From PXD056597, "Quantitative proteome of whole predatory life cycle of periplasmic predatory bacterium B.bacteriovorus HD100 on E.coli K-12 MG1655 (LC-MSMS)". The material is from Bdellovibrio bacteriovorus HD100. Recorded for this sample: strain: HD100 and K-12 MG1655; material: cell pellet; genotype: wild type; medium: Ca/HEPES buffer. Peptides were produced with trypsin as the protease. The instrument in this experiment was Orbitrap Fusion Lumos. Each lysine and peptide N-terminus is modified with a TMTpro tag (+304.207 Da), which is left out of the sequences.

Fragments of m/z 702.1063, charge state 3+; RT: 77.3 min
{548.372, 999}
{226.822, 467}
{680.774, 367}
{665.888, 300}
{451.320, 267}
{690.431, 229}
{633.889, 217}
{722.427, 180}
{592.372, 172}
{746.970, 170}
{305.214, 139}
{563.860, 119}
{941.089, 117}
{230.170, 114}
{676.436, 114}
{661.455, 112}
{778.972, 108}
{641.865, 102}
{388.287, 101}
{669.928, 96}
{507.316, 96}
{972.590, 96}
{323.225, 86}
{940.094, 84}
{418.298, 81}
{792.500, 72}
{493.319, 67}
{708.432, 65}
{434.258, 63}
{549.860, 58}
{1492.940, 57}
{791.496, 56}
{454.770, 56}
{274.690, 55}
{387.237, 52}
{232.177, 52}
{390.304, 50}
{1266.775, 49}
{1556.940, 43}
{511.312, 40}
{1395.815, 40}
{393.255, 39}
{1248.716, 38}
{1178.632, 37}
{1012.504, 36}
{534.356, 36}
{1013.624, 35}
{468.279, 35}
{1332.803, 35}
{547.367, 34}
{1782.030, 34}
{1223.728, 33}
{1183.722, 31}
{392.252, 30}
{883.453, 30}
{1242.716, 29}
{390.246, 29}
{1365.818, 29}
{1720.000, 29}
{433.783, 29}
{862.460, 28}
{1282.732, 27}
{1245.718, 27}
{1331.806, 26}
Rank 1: EKFLGM(ox)IIPK
Estimated confidence: 99%
PTMs: oxidation on M6
Molecular formula: C80[13C]21H169N15[15N]6O23S
Calculated monoisotopic mass: 2103.2948 Da
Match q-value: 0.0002
Protein: Acyl-coenzyme A dehydrogenase (Bd2174, Q6ML47)
Protein's organism: Bdellovibrio bacteriovorus
Measured neutral mass: 2103.297 Da
Residues whose order the peaks leave open: none
Peak identities: y_1 +K (451.320), y_2 +P (548.372), y_2^2 (274.690), y_3 +I (661.455), b_1 +E (434.258), b_2^2 +K (433.783), b_3 +F (1013.624), b_3^2 (507.316), b_4^2 +L (563.860), b_5 +G (1183.722), b_5^2 (592.372), b_6^2 +M(ox) (665.888), b_7^2 +I (722.427), b_8 +I (1556.940), b_8^2 (778.972), b_6-CH4SO (1266.775), b_8-CH4SO (1492.940), precursor-CH4SO^3 (680.774), cleaved tag (305.214)